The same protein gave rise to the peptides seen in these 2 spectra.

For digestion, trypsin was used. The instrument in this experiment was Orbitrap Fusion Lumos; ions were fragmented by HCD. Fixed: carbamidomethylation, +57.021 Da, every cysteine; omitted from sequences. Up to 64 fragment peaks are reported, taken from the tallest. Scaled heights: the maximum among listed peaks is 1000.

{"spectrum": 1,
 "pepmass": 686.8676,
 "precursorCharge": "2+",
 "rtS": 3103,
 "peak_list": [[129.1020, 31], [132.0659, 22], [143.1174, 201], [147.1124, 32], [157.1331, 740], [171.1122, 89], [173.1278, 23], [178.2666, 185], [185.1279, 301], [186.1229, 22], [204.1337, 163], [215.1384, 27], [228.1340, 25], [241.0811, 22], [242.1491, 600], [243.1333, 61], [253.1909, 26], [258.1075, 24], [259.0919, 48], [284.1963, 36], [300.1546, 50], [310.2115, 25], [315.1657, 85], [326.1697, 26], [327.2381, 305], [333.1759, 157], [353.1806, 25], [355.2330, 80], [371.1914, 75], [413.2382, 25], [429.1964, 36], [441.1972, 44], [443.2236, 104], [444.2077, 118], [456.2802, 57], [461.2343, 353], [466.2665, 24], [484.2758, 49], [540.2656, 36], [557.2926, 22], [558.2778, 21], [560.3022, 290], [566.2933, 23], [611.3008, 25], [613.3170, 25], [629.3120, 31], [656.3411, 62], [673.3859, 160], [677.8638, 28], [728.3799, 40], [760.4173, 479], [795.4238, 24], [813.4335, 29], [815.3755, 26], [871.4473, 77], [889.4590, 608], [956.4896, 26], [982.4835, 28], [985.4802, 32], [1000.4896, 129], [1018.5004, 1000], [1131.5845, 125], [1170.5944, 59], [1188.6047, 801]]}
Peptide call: ALGLEESLVQEGK
Confidence in the match: 99%
Identified fragments:
129.1020: y1-18
143.1174: LG-28 internal
147.1124: y1
157.1331: a2
171.1122: LG internal
185.1279: b2
186.1229: y2-18
204.1337: y2
215.1384: LE-28 internal
228.1340: VQ internal
241.0811: EE-18 internal
242.1491: b3
243.1333: LE internal
258.1075: QE internal
259.0919: EE internal
284.1963: LGL internal
300.1546: GLE internal
315.1657: y3-18
327.2381: a4
333.1759: y3
355.2330: b4
413.2382: LGLE internal
429.1964: GLEE internal
443.2236: y4-18
444.2077: y4-17
456.2802: a5
461.2343: y4
466.2665: b5-18
484.2758: b5
557.2926: y10-18^2
560.3022: y5
566.2933: y10^2
613.3170: b6
673.3859: y6
677.8638: p-18^2
760.4173: y7
795.4238: b8-18
813.4335: b8
871.4473: y8-18
889.4590: y8
1000.4896: y9-18
1018.5004: y9
1131.5845: y10
1170.5944: y11-18
1188.6047: y11

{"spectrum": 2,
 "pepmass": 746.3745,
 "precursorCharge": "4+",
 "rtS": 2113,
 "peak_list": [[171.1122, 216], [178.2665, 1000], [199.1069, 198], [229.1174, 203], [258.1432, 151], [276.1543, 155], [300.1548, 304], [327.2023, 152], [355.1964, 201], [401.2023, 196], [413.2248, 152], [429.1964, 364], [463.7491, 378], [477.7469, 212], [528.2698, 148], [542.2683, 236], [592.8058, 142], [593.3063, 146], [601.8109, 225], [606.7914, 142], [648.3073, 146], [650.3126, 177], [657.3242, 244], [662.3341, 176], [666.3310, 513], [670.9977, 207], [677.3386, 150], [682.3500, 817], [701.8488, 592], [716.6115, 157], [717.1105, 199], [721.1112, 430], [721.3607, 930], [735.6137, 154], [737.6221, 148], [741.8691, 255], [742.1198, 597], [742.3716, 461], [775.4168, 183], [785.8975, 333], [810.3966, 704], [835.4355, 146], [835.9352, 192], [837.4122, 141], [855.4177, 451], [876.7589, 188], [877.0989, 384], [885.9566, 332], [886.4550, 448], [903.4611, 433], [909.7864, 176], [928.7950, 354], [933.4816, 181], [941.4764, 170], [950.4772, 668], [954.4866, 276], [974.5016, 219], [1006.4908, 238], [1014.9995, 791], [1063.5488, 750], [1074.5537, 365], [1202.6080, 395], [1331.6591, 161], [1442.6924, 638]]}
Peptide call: TPGVGKEDAVEETVKPGPEEGTLEKEEK
Confidence in the match: 99%
Identified fragments:
171.1122: a2
199.1069: b2
258.1432: y2-18
276.1543: y2
300.1548: AVE internal
327.2023: a4
355.1964: b4
401.2023: EGTL internal
429.1964: AVEE internal
477.7469: b10^2
542.2683: b11^2
606.7914: b12^2
648.3073: b13-18^2
662.3341: y5
721.1112: y27^4
721.3607: y27^4 isotope
741.8691: p-18^4
742.1198: p-17^4
742.3716: p-17^4 isotope
775.4168: y6
785.8975: y14^2
835.4355: y15^2
835.9352: y15^2 isotope
837.4122: b9-18
855.4177: b9
876.7589: y24^3
877.0989: y24^3 isotope
885.9566: y16^2
886.4550: y16^2 isotope
909.7864: y25^3
928.7950: y26^3
933.4816: y8
941.4764: y17-18^2
950.4772: y17^2
954.4866: b10
1006.4908: y18-17^2
1014.9995: y18^2
1442.6924: y13

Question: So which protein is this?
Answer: Microtubule associated protein 1A (MAP1A, A0A096NSP2, Papio anubis).